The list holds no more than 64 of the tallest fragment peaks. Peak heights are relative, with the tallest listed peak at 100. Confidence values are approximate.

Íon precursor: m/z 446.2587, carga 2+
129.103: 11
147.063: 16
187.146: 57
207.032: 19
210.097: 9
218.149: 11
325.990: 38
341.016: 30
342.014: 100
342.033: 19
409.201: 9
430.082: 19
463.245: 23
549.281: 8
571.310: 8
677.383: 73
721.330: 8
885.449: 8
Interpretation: TITISSAAK, probability 0.90
Mods: none
Chemical formula: C38H70N10O14
Backbone bonds with an ion: 3 of 8
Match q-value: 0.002
Assignments:
mz,ion
129.103,y1-H2O
187.146,a2
218.149,y2
463.245,y5
677.383,y7

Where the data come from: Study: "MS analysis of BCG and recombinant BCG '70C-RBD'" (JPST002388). Sample conditions: organism: Mycobacterium bovis BCG; medium: Sauton medium; extract: SDS-PAGE gel band, in-gel trypsin digest. Cleaved with trypsin. The mass spectrometer used for acquisition was TripleTOF 5600.